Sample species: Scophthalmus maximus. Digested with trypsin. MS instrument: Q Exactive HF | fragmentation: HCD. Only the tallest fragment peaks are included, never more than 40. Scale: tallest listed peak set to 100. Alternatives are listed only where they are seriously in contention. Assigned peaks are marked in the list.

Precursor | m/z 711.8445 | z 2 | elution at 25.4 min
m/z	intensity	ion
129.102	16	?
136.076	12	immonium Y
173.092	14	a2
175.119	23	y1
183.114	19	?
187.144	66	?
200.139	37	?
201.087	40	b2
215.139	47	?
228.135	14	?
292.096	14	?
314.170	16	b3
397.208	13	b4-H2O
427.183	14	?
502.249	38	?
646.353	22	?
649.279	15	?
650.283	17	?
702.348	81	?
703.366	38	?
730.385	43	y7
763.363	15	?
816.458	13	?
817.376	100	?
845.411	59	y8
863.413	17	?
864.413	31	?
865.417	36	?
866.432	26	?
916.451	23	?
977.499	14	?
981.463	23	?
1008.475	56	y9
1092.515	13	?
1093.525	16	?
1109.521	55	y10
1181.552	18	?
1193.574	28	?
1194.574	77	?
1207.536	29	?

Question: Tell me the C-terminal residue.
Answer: The residue is arginine (R).

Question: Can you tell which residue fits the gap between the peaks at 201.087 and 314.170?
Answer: With a residue mass of 113.084, leucine or isoleucine (L/I) matches the gap of 113.083.

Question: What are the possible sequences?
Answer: EALTYDGAQLGER
ID confidence: high

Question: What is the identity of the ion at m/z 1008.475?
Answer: m/z 1008.475 corresponds to y9, i.e. the last 9 residues (YDGAQLGER), charge 1+.

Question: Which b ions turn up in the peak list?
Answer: b2 and b3.

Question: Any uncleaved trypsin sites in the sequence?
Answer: Count: 0.